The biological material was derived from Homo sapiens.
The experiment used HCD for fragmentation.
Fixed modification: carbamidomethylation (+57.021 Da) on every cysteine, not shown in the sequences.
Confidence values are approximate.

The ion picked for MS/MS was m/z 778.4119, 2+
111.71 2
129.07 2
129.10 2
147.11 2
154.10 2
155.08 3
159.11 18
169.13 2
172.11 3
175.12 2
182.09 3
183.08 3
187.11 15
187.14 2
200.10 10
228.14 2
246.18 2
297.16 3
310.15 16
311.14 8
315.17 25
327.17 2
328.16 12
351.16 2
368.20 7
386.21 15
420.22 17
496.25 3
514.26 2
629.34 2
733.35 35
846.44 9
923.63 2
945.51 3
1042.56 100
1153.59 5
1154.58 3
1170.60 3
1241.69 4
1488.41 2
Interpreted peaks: a2 at 159.11; int. QA-CO at 172.11; y1 at 175.12; b2 at 187.11; int. QA at 200.10; int. VQ at 228.14; b3-H2O at 297.16; b3 at 315.17; int. QAQ at 328.16; b4-H2O at 368.20; b4 at 386.21; y4 at 420.22; b5-H2O at 496.25; b5 at 514.26; y7 at 733.35; y8 at 846.44; y9 at 945.51; y10 at 1042.56; y11-NH3 at 1153.59
Match: SVQAQPVLPTDSASR
Estimated confidence: 0.99
Formula: C65H110N20O24 | Intensity explained: 81% | Bond coverage: 9 of 14 | Protein match: Brevican core protein (BCAN, Q96GW7) | Location: 624-638 | Taxon: Homo sapiens | Observed mass: 1554.809 Da